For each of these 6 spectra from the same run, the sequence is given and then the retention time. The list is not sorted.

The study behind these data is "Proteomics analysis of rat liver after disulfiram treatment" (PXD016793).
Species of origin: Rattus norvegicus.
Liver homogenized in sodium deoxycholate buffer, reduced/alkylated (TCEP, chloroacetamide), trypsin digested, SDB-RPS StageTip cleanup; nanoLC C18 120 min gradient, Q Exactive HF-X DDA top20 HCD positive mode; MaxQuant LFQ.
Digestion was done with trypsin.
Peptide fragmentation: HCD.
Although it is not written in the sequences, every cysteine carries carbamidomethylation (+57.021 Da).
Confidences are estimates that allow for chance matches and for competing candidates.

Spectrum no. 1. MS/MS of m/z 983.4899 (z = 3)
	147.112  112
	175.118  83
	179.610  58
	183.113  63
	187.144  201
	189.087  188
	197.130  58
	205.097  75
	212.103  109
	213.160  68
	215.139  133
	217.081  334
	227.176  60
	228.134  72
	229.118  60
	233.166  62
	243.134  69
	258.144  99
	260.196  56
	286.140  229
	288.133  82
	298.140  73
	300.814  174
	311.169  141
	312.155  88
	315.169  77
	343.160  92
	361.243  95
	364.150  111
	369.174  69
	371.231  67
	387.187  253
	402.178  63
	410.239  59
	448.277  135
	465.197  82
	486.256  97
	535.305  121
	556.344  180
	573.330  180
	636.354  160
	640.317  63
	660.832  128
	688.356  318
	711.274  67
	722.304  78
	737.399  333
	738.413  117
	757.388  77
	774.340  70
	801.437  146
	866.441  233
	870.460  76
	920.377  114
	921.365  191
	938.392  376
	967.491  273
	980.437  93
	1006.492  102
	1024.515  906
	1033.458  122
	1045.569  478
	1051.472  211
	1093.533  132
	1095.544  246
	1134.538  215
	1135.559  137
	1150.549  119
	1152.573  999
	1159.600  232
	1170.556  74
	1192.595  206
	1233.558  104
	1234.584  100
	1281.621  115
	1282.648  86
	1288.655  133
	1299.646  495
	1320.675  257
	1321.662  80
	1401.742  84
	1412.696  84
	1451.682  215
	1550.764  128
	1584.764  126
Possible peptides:
1) SEFTMDNLIVTIGDLFGAGTETTSSTIK 99%
Assigned peaks:
ion	m/z
y(1)+	147.112
TI-CO internal	187.144
a(2)+	189.087
TI-H2O internal	197.130
FG internal	205.097
IV internal	213.160
TI internal	215.139
b(2)+	217.081
LI internal	227.176
NL internal	228.134
DL internal	229.118
y(2)+	260.196
IGD internal	286.140
DNL internal	343.160
y(3)+	361.243
b(3)+	364.150
VTIG internal	371.231
TIGD internal	387.187
y(4)+	448.277
b(4)+	465.197
y(5)+	535.305
y(6)+	636.354
b(6)+	711.274
y(7)+	737.399
y(8)+	866.441
b(8)-H2O+	920.377
b(8)-NH3+	921.365
b(8)+	938.392
y(9)+	967.491
y(10)-H2O+	1006.492
y(10)+	1024.515
b(9)-H2O+	1033.458
b(9)+	1051.472
y(11)+	1095.544
y(12)-NH3+	1135.559
b(10)+	1150.549
y(12)+	1152.573
b(11)-H2O+	1233.558
y(13)-H2O+	1281.621
y(13)+	1299.646
y(16)+	1584.764
RT (min): 136.8

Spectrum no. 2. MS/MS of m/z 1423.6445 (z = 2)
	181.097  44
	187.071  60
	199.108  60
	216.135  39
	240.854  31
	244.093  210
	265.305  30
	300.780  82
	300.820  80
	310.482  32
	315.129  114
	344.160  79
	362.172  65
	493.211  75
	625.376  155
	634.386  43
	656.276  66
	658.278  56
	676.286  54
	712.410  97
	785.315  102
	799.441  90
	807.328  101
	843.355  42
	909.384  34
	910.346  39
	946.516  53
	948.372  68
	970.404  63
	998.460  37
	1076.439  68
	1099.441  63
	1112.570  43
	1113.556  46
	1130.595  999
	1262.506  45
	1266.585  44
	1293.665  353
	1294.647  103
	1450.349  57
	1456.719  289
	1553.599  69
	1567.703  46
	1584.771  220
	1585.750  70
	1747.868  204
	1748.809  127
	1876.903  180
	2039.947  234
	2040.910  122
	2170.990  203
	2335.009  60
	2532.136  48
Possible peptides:
1) DAGAPTYMYEYQYYPSFSSPQRPK 99%
Assigned peaks:
ion	m/z
PT-H2O internal	181.097
b(2)+	187.071
PT internal	199.108
b(3)+	244.093
b(4)+	315.129
PTY-H2O internal	344.160
PTY internal	362.172
PTYM internal	493.211
y(5)+	625.376
PTYMY internal	656.276
b(7)-H2O+	658.278
b(7)+	676.286
y(6)+	712.410
PTYMYE internal	785.315
y(7)+	799.441
b(8)+	807.328
y(8)+	946.516
b(9)+	970.404
b(10)+	1099.441
y(10)-H2O+	1112.570
y(10)-NH3+	1113.556
y(10)+	1130.595
b(11)+	1262.506
y(20)++	1266.585
y(11)+	1293.665
y(12)+	1456.719
b(13)+	1553.599
y(13)+	1584.771
y(14)+	1747.868
y(15)+	1876.903
y(16)+	2039.947
y(17)+	2170.990
y(20)+	2532.136
RT (min): 110.0

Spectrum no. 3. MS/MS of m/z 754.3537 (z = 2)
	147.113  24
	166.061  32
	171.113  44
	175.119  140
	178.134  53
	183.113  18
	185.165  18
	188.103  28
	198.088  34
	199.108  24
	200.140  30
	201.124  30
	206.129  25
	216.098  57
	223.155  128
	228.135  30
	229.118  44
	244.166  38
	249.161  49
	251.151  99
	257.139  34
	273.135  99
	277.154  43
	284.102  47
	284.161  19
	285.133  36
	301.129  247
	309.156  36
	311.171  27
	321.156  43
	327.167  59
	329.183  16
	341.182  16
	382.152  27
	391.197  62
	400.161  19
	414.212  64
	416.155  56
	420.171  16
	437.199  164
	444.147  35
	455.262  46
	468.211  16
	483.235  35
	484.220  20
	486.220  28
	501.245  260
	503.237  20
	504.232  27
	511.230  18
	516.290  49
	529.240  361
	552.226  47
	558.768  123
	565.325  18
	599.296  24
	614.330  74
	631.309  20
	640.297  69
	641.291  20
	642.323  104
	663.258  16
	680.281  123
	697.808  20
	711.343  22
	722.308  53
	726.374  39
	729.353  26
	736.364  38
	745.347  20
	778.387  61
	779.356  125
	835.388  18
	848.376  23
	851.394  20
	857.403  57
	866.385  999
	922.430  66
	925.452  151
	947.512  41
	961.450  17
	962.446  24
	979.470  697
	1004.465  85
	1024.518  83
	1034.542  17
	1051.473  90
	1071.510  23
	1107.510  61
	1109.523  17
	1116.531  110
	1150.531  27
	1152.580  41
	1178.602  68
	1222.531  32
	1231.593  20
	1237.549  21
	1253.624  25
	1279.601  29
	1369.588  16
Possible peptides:
1) LDYHISVQDMMR 99%
Assigned peaks:
ion	m/z
y(1)+	175.119
VQ-CO internal	200.140
a(2)+	201.124
HI-CO internal	223.155
VQ internal	228.135
b(2)+	229.118
HI internal	251.151
YH-CO internal	273.135
YH internal	301.129
YHI internal	414.212
DYH internal	416.155
y(3)-NH3+	420.171
y(3)+	437.199
a(4)+	501.245
b(4)-H2O+	511.230
b(4)+	529.240
y(4)+	552.226
y(9)++	558.768
a(5)+	614.330
y(10)++	640.297
b(5)+	642.323
y(5)-NH3+	663.258
y(5)+	680.281
y(11)++	697.808
b(6)-H2O+	711.343
b(6)+	729.353
precursor-H2O++	745.347
y(6)+	779.356
y(7)-H2O+	848.376
y(7)+	866.385
y(8)-H2O+	961.450
y(8)-NH3+	962.446
y(8)+	979.470
b(9)+	1071.510
y(9)+	1116.531
y(10)+	1279.601
RT (min): 101.3

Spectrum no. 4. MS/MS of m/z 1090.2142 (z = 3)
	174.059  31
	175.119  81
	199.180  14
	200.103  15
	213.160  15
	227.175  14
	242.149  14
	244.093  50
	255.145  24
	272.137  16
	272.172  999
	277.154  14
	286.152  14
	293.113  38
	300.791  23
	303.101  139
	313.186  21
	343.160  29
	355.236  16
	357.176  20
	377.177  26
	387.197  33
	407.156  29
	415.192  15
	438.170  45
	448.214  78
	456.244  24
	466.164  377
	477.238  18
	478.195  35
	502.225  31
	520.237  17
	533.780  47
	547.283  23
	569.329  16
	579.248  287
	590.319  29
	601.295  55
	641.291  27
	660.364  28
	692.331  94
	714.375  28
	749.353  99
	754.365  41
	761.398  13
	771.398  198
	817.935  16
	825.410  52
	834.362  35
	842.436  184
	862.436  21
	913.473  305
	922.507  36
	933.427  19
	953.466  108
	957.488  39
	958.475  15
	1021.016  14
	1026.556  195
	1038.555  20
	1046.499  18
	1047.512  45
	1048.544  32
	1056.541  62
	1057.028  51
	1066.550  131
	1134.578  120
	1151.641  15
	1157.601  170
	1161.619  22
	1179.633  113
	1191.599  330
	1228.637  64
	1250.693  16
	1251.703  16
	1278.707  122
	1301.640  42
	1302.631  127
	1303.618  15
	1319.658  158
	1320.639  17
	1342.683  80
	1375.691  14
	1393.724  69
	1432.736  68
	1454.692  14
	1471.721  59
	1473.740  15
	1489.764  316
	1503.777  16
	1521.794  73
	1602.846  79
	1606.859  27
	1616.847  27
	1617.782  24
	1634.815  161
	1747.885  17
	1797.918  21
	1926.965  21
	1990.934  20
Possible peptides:
1) EREPELAQLLVDQIYENAMIAAGLVDDPR 90%
Assigned peaks:
ion	m/z
y(1)+	175.119
LL-CO internal	199.180
AQ internal	200.103
LV internal	213.160
LL internal	227.175
QL internal	242.149
DQ internal	244.093
y(2)-NH3+	255.145
y(2)+	272.172
IY internal	277.154
b(2)+	286.152
YE internal	293.113
LAQ internal	313.186
VDQ internal	343.160
QLL internal	355.236
DQI internal	357.176
y(3)+	387.197
YEN internal	407.156
b(3)+	415.192
LVDQ internal	456.244
b(8)++	477.238
YENA internal	478.195
y(4)+	502.225
DQIY internal	520.237
b(9)++	533.780
b(10)++	590.319
y(5)+	601.295
b(5)+	641.291
y(6)+	714.375
b(6)+	754.365
b(13)++	761.398
y(7)+	771.398
b(14)++	817.935
b(7)+	825.410
y(8)+	842.436
y(9)+	913.473
b(8)+	953.466
b(17)++	1021.016
y(10)+	1026.556
a(9)+	1038.555
b(9)-H2O+	1048.544
b(18)++	1056.541
b(9)+	1066.550
a(10)+	1151.641
y(11)+	1157.601
b(10)-H2O+	1161.619
b(10)+	1179.633
y(12)+	1228.637
b(11)+	1278.707
y(13)+	1342.683
b(25)-NH3++	1375.691
b(12)+	1393.724
b(26)-H2O++	1432.736
y(14)-NH3+	1454.692
y(14)+	1471.721
b(13)-H2O+	1503.777
b(13)+	1521.794
b(14)-H2O+	1616.847
y(16)+	1747.885
b(15)+	1797.918
b(16)+	1926.965
y(18)+	1990.934
RT (min): 136.6

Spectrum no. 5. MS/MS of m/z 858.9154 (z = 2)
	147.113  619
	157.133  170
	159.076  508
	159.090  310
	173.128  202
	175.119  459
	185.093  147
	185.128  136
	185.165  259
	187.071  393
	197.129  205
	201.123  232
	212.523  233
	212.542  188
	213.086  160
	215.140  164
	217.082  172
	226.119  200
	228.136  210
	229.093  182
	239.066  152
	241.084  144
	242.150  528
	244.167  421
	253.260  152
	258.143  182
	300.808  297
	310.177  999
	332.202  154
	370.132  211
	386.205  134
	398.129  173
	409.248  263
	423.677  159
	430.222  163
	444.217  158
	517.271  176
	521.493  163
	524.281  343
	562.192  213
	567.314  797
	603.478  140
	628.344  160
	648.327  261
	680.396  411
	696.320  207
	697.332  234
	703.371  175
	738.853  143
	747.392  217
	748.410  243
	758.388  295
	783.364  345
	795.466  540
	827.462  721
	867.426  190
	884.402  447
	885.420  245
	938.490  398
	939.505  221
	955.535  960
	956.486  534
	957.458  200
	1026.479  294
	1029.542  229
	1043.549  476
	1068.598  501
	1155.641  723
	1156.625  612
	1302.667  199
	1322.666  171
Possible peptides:
1) DAGGNM[+15.9949]SIQFLGTVYK 99%
Assigned peaks:
ion	m/z
y(1)+	147.113
a(2)+	159.076
b(2)+	187.071
GGN internal	229.093
GTV internal	258.143
y(2)+	310.177
b(5)-NH3+	398.129
y(3)+	409.248
b(6)+	562.192
y(5)+	567.314
y(6)+	680.396
y(7)+	827.462
y(8)-NH3+	938.490
y(8)+	955.535
y(9)+	1068.598
y(10)+	1155.641
y(11)+	1302.667
RT (min): 111.5

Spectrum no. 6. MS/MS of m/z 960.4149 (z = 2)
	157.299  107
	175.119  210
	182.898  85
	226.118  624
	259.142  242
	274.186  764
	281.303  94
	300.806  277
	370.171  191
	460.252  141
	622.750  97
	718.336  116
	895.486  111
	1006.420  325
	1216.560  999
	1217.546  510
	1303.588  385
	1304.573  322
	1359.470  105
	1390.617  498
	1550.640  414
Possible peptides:
1) SGPQCSSPICQEEADVR 99%
Assigned peaks:
ion	m/z
y(1)+	175.119
PQ internal	226.118
y(2)+	274.186
b(4)+	370.171
y(4)+	460.252
y(6)+	718.336
y(8)+	1006.420
y(10)+	1216.560
y(11)+	1303.588
y(12)+	1390.617
y(13)+	1550.640
RT (min): 63.8